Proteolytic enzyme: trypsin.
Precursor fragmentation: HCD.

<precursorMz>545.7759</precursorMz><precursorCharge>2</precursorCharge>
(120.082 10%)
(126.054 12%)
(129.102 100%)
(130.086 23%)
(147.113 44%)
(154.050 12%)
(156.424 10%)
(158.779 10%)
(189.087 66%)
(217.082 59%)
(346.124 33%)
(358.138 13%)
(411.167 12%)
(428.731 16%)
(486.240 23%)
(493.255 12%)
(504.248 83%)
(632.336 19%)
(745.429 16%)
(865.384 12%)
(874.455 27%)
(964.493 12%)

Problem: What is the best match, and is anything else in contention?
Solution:
1) SEEIKPMEK, 99%

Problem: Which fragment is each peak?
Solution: 129.102 y1-18; 130.086 y1-17; 147.113 y1; 189.087 a2; 217.082 b2; 346.124 b3; 428.731 y7-18^2+; 486.240 y4-18; 493.255 y8-18^2+; 504.248 y4; 632.336 y5; 745.429 y6

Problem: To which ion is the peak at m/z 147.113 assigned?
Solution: What appears at m/z 147.113 is y1, namely the last residue (K), charge 1+.

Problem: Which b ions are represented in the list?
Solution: b2 and b3.

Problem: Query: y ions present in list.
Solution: y1, y4, y5 and y6.